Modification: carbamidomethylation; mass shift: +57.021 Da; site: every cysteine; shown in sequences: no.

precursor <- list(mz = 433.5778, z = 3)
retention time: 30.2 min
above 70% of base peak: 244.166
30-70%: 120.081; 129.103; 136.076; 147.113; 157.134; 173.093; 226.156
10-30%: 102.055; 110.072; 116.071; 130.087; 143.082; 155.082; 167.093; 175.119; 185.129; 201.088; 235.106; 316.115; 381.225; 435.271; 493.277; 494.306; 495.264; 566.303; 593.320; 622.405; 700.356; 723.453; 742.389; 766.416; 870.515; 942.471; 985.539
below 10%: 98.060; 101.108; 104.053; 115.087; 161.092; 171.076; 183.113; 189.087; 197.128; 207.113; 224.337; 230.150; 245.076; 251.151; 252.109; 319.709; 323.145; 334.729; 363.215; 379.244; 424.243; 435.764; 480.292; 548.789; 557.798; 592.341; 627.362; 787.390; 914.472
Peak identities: {"101.108": "K immonium", "102.055": "E immonium", "110.072": "H immonium", "120.081": "F immonium", "129.103": "y1-H2O", "130.087": "y1-NH3", "147.113": "y1", "157.134": "a2", "185.129": "b2", "226.156": "y2-H2O", "244.166": "y2", "316.115": "int(AED)", "363.215": "y3-H2O", "379.244": "int(KLH)", "381.225": "y3", "435.764": "y7++", "480.292": "int(TKLH)", "493.277": "y8++", "494.306": "y4", "548.789": "y9-H2O++", "557.798": "y9++", "593.320": "y10++", "622.405": "y5", "723.453": "y6", "870.515": "y7", "985.539": "y8"}
Call: IAEDFTKLHPK
Confidence in the match: confident
PTMs: none
Formula: C60H95N15O17
Calculated mass: 1297.7030 Da
Precursor error: +6.6 ppm
Backbone bonds with an ion: 10 of 10
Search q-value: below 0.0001
Species: Streptomyces peucetius

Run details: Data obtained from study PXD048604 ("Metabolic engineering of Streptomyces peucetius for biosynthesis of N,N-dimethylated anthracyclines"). Derived from Streptomyces peucetius subsp. caesius. Digestion protease: trypsin. The instrument in this experiment was Q Exactive HF; ions were fragmented by HCD.